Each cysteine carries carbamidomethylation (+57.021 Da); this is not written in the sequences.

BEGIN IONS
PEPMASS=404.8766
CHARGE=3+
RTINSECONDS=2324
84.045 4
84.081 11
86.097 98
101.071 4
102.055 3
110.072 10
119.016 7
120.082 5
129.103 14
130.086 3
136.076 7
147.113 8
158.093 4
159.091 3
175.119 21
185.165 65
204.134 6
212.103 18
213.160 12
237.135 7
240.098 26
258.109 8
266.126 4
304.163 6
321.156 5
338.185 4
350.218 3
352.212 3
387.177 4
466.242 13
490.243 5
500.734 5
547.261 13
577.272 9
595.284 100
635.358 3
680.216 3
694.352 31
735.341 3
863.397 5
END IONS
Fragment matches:
175.119 y1 +R
304.163 y2 +E
490.243 y3 +W
547.261 y4 +G
735.341 y6 +ST
863.397 y7 +Q
500.734 y8^2+ +H
213.160 b2 +IV
350.218 b3 +H
158.093 y1-NH3
185.165 a2
237.135 internal-VH
266.126 internal-HQ
84.045 E-H2O immonium
86.097 L/I immonium
101.071 Q immonium
102.055 E immonium
110.072 H immonium
159.091 W immonium
Putative peptide: IVHQSTGWER (0.99)
Molecular formula: C53H81N17O16; Calculated monoisotopic mass: 1211.6047 Da; Precursor error: +2.7 ppm; Explained intensity: 49%; Bond coverage: 7 of 9; Species: Homo sapiens; Precursor neutral mass: 1211.608 Da

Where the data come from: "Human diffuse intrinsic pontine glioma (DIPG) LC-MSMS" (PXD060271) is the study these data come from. Species of origin: Homo sapiens. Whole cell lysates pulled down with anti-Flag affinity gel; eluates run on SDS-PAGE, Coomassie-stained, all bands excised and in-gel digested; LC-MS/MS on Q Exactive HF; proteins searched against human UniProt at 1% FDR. Recorded for this sample: material: cells; extract: anti-Flag immunoprecipitation. The proteins had been digested by trypsin. Acquisition details: instrument Q Exactive HF, fragmentation HCD.